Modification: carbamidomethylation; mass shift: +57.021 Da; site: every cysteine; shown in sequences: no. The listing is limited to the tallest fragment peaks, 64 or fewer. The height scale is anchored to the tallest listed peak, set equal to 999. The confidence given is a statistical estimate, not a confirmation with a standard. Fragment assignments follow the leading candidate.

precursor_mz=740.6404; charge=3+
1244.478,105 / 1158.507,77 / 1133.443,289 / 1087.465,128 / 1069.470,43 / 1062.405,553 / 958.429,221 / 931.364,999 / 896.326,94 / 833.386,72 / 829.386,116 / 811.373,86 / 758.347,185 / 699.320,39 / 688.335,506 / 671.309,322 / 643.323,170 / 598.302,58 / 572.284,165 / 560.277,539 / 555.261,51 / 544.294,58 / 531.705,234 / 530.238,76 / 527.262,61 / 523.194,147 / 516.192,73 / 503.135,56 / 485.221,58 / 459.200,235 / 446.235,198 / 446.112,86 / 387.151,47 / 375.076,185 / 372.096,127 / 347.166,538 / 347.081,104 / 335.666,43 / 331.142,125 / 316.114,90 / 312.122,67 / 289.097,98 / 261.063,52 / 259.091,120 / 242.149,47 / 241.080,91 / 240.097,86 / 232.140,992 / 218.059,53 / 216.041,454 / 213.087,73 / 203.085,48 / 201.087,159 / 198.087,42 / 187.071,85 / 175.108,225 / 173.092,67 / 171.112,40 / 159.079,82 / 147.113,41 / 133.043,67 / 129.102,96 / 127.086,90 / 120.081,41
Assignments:
232.14: y2
347.17: y3
446.24: y4
560.28: y5
688.34: y6
931.36: y7
1062.41: y8
531.71: y8 2+
1133.44: y9
171.11: b2
331.14: b3
459.20: b4
572.28: b5
643.32: b6
758.35: b7
829.39: b8
958.43: b9
1087.47: b10
1158.51: b11
671.31: y6-NH3
335.67: y6-H2O 2+
523.19: y8-NH3 2+
1244.48: y10-H2O
555.26: b5-NH3
811.37: b8-H2O
544.29: a5
173.09: int. AE-CO
187.07: int. AD
201.09: int. AE
203.09: int. AM
218.06: int. GC
241.08: int. EE-H2O
242.15: int. QL
259.09: int. EE
289.10: int. CQ
316.11: int. DAE
347.08: int. MY[Phospho]-CO
372.10: int. Y[Phospho]Q
375.08: int. MY[Phospho]
387.15: int. ADAE
446.11: int. AMY[Phospho]
503.14: int. MY[Phospho]Q
133.04: immonium C(cam)
216.04: immonium Y(ph)
Matches: {"LGCQLADAEEAMY[Phospho]QNVDGR": "99%"}
Mods: phosphorylation on Y13 | Elemental formula: C87H139N26O36PS2 | Explained intensity: 86% | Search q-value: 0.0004 | From protein: Receptor-type tyrosine-protein kinase FLT3 (FLT3, P36888) | Position in protein: 943-961 | Taxon: Homo sapiens | Measured neutral mass: 2218.899 Da | Cleavage: one end was not made by the enzyme

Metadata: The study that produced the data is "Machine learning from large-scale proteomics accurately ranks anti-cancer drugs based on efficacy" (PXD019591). In terms of species, the sample is from Homo sapiens. The sample: material: cancer cell line. Digestion enzyme: trypsin. Spectra were acquired on Q Exactive Plus.